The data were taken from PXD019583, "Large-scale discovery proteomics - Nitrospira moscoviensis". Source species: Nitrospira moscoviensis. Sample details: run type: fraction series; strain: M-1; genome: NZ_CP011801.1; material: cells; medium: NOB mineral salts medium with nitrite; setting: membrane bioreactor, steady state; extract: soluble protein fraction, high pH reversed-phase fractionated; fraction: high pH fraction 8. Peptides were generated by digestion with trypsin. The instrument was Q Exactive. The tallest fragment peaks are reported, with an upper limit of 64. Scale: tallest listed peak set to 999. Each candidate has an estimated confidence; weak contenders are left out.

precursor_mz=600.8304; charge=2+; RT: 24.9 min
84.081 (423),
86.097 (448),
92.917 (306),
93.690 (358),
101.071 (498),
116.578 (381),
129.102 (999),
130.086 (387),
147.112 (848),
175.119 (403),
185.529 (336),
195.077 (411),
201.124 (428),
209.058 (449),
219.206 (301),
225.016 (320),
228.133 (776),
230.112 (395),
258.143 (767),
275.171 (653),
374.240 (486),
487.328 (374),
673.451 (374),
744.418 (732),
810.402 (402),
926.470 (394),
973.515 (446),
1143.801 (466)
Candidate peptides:
1) AGVTQQELVQK (99%)
Modifications: none
Formula: C51H89N15O18
Theoretical neutral mass: 1199.6510 Da
Intensity explained: 67%
Bonds covered: 6 of 10
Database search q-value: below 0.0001
Protein: non-specific protein-tyrosine kinase (NITMOv2_3413, A0A0K2GFR4)
Species: Nitrospira moscoviensis
Observed mass: 1199.646 Da
Residues the ladder does not order: A1-V3, T4-Q5, Q6-E7
Peak labels:
84.081 (423) K-NH3 immonium,
86.097 (448) L/I immonium,
92.917 (306) none,
93.690 (358) none,
101.071 (498) a2,
116.578 (381) none,
129.102 (999) y1-H2O,
130.086 (387) y1-NH3,
147.112 (848) y1,
175.119 (403) none,
185.529 (336) none,
195.077 (411) none,
201.124 (428) int. VT,
209.058 (449) none,
219.206 (301) none,
225.016 (320) none,
228.133 (776) b3,
230.112 (395) int. TQ,
258.143 (767) y2-NH3,
275.171 (653) y2,
374.240 (486) y3,
487.328 (374) y4,
673.451 (374) none,
744.418 (732) y6,
810.402 (402) b8-NH3,
926.470 (394) none,
973.515 (446) y8,
1143.801 (466) none